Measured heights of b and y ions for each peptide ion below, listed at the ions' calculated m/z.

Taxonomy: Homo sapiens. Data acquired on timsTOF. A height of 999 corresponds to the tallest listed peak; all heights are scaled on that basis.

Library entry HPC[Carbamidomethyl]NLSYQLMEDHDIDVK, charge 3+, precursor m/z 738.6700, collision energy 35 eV
    395.15[794] "b3"
    500.72[747] "b8(2+)"
    607.79[840] "y10(2+)"
    622.28[458] "b5"
    709.31[635] "b6"
    726.38[383] "y6"
    841.41[570] "y7"
    853.41[392] "y14(2+)"
    870.86[532] "b14(2+)"
    872.37[607] "b7"
    910.43[999] "y15(2+)"
    970.45[728] "y8"
    984.91[756] "b16(2+)"
    1000.43[420] "b8"
    1101.49[84] "y9"
    1214.57[149] "y10"
    1373.60[616] "b11"

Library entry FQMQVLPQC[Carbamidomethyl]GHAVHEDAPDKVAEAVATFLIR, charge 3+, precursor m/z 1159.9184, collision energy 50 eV
    407.17[871] "b3"
    535.23[180] "b4"
    634.30[488] "b5"
    720.44[406] "y6"
    747.39[999] "b6"
    800.96[879] "y15(2+)"
    858.47[353] "y16(2+)"
    939.42[556] "b16(2+)"
    991.52[180] "y18(2+)"
    1019.59[368] "y9"
    1189.69[473] "y11"
    1253.63[781] "y23(2+)"
    1317.79[443] "y12"
    1422.73[421] "y26(2+)"
    1472.26[330] "y27(2+)"

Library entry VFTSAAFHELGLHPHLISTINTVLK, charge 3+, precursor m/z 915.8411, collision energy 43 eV
    460.31[472] "y4"
    506.26[598] "b5"
    574.36[440] "y5"
    619.88[511] "y11(2+)"
    668.40[503] "y12(2+)"
    736.93[425] "y13(2+)"
    788.49[614] "y7"
    821.99[999] "y15(2+)"
    861.43[338] "b8"
    875.52[322] "y8"
    943.05[976] "y17(2+)"
    988.60[362] "y9"
    1011.58[747] "y18(2+)"
    1085.11[519] "y19(2+)"
    1086.58[464] "b20(2+)"
    1101.69[370] "y10"
    1160.57[197] "b11"
    1273.66[315] "b12"
    1335.80[173] "y12"
    1410.72[472] "b13"

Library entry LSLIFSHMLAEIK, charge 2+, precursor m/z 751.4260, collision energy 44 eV
    201.12[759] "b2"
    260.20[589] "y2"
    314.21[689] "b3"
    427.29[460] "b4"
    460.28[809] "y4"
    573.36[430] "y5"
    574.36[619] "b5"
    704.40[819] "y6"
    798.45[559] "b7"
    841.46[500] "y7"
    928.49[350] "y8"
    929.49[999] "b8"
    1075.56[719] "y9"

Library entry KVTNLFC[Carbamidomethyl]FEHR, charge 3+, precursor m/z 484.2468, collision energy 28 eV
    228.17[257] "b2"
    312.18[356] "y2"
    374.66[437] "y5(2+)"
    441.22[356] "y3"
    443.26[567] "b4"
    448.20[576] "y6(2+)"
    556.35[356] "b5"
    570.28[220] "b9(2+)"
    588.29[369] "y4"
    612.28[40] "y9(2+)"
    703.41[194] "b6"
    748.32[999] "y5"
    863.44[194] "b7"
    895.39[283] "y6"
    1008.47[144] "y7"

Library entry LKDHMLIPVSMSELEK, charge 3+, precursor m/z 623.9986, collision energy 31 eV
    357.21[250] "b3"
    369.70[400] "b6(2+)"
    426.24[770] "b7(2+)"
    474.77[475] "b8(2+)"
    494.27[433] "b4"
    510.26[670] "y9(2+)"
    524.30[320] "b9(2+)"
    566.80[216] "y10(2+)"
    567.82[291] "b10(2+)"
    605.31[504] "y5"
    625.31[812] "b5"
    676.86[37] "b12(2+)"
    736.35[308] "y6"
    738.40[504] "b6"
    741.38[46] "b13(2+)"
    823.39[999] "y7"
    851.48[233] "b7"
    922.46[262] "y8"
    1019.51[154] "y9"
    1047.60[200] "b9"

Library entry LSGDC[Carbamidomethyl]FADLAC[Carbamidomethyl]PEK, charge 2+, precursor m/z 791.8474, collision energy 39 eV
    276.16[791] "y2"
    373.17[453] "b4"
    373.21[704] "y3"
    533.20[201] "b5"
    533.24[467] "y4"
    604.28[546] "y5"
    680.27[439] "b6"
    717.36[172] "y6"
    832.39[359] "y7"
    866.33[999] "b8"
    903.42[381] "y8"
    1050.49[410] "y9"
    1210.52[158] "y10"
    1469.60[266] "y13"

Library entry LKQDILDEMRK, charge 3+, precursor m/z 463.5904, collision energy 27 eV
    370.24[726] "b3"
    434.25[999] "y3"
    485.27[391] "b4"
    563.30[348] "y4"
    574.29[838] "y9(2+)"
    598.36[633] "b5"
    638.34[552] "y10(2+)"
    678.32[701] "y5"
    791.41[832] "y6"
    904.49[273] "y7"
    1019.52[223] "y8"
    1147.58[310] "y9"

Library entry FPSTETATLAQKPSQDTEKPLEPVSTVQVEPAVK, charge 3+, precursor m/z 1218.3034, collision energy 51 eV
    414.27[554] "y4"
    691.88[770] "y13(2+)"
    770.44[759] "y7"
    796.95[999] "y15(2+)"
    835.38[842] "b8"
    1253.71[108] "y12"
    1592.89[457] "y15"

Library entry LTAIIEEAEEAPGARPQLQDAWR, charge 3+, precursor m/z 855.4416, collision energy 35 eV
    286.18[614] "b3"
    399.26[981] "b4"
    432.24[929] "y3"
    512.34[421] "b5"
    585.31[517] "y9(2+)"
    641.39[394] "b6"
    649.34[570] "y11(2+)"
    697.87[79] "y12(2+)"
    733.39[824] "y13(2+)"
    770.43[535] "b7"
    797.91[938] "y14(2+)"
    824.93[692] "b16(2+)"
    862.43[526] "y15(2+)"
    897.95[675] "y16(2+)"
    945.50[561] "b18(2+)"
    962.47[657] "y17(2+)"
    970.51[333] "b9"
    1026.99[841] "y18(2+)"
    1083.53[657] "y19(2+)"
    1099.55[543] "b10"
    1140.07[999] "y20(2+)"
    1170.59[412] "b11"
    1175.59[771] "y21(2+)"

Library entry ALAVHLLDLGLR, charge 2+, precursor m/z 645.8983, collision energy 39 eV
    256.17[126] "b3"
    345.22[109] "y3"
    355.23[107] "b4"
    458.31[859] "y4"
    492.29[219] "b5"
    573.34[275] "y5"
    605.38[189] "b6"
    686.42[999] "y6"
    718.46[102] "b7"
    799.50[831] "y7"
    833.49[271] "b8"
    936.56[337] "y8"
    946.57[41] "b9"
    1003.59[106] "b10"
    1035.63[330] "y9"
    1106.67[187] "y10"

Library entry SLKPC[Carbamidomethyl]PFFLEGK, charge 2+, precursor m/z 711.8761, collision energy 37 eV
    329.22[999] "b3"
    333.18[823] "y3"
    426.27[834] "b4"
    446.26[845] "y4"
    683.35[680] "b6"
    830.42[538] "b7"
    837.45[582] "y7"
    977.49[549] "b8"
    997.48[659] "y8"
    1094.53[549] "y9"